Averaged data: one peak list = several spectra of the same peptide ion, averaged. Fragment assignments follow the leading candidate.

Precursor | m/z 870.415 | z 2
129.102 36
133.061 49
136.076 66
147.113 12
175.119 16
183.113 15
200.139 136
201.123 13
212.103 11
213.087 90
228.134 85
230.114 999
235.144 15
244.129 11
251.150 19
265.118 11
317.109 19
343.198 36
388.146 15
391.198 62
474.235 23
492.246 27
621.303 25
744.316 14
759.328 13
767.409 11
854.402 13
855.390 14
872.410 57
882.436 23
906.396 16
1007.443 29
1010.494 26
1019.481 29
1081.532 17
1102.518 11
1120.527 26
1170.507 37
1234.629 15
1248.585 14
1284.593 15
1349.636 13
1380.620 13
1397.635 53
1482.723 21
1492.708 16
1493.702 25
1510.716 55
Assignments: 133.06 y1; 136.08 Y immonium; 200.14 a2; 212.10 y2-H2O; 213.09 y2-NH3; 228.13 b2; 230.11 y2; 244.13 internal KN[Deamidated]; 265.12 internal YT; 317.11 internal SND; 343.20 y3; 388.15 internal ASND; 391.20 b3; 474.24 b4-H2O; 492.25 b4; 621.30 b5-H2O; 767.41 b6; 882.44 b7; 1010.49 b8; 1081.53 b9; 1248.59 y11; 1349.64 y12; 1380.62 b12-NH3; 1397.64 b12; 1482.72 a13; 1492.71 b13-H2O; 1493.70 b13-NH3; 1510.72 b13
Candidate peptides:
* NLYTFKN[Deamidated]QASNDLPN (prob. 99%)
Modified residues: deamidation on N7
Molecular formula: C76H114N20O27
Calculated monoisotopic mass: 1738.8162 Da
Protein: Acid stress chaperone HdeB (hdeB, P0AET2)
Residues: 94-108
Protein's organism: Escherichia coli

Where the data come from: Organism(s): Escherichia coli. Precursor fragmentation: HCD.